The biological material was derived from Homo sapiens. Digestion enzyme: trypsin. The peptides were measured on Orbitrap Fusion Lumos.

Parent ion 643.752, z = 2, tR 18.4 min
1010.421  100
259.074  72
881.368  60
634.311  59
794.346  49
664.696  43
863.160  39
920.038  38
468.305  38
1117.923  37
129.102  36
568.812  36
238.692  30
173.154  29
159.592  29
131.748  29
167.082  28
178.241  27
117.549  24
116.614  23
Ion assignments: y6 at 634.31; y7 at 794.35; y8 at 881.37; y9 at 1010.42; b2-H2O at 259.07
Candidate: EM[Oxidation]ESC[Carbamidomethyl]TSAAER
Confidence: probable, 90%
Calculated monoisotopic mass: 1285.4915 Da
Explained intensity: 41%
Bond coverage: 4 of 10
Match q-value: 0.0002
From protein: Proline dehydrogenase 1, mitochondrial (PRODH, O43272)
Organism: Homo sapiens